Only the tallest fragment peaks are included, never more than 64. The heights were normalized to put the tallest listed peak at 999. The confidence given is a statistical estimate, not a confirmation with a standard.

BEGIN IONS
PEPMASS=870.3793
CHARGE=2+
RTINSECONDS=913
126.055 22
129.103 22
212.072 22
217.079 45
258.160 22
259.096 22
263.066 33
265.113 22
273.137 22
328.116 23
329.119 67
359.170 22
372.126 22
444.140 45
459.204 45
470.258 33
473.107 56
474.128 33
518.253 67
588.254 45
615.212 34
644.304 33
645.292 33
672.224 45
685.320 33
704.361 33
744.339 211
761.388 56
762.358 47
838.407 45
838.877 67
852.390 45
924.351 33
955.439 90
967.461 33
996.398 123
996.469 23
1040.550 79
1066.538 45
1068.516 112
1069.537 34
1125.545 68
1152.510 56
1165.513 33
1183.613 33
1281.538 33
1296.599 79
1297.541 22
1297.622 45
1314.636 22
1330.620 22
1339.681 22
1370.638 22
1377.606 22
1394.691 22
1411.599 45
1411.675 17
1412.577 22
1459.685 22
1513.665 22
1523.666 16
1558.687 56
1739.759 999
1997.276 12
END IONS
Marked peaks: b6+ (744.339), y9+ (996.398), b9+ (1068.516), b8+ (955.439), b12+ (1296.599), b10+ (1125.545), y2+ (329.119), y10+ (1152.510), b14+ (1558.687), y13++ (762.358), b4+ (459.204), b2+ (217.079), y3+ (444.140), b5+ (588.254), y6+ (672.224), y5+ (615.212), y11+ (1281.538), b3-H2O+ (328.116), y12-CH4SO+ (1330.620), y12-NH3+ (1377.606), y13+ (1523.666)
What it could be:
  SEELERPNLGGNDM[+15.9949]Y [confident]
Modifications: oxidation on M14
Formula: C71H110N20O29S
Bond coverage: 10 of 14
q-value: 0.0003
Measured neutral mass: 1738.744 Da
Termini: one end was not made by the enzyme
Order not shown by the fragments: S1-E2, E3-L4, P7-N8, G11-N12

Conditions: The study looks for phosphoproteins that act downstream of SnRK2 protein kinases in abscisic acid (ABA) signalling in the moss Physcomitrella patens. Phosphoproteomes of a SnRK2 quadruple knockout mutant were measured by label-free LC-MS/MS, presumably alongside wild type. Sample details: organism: Physcomitrella patens. enzyme=trypsin. Acquisition was done on TripleTOF 5600.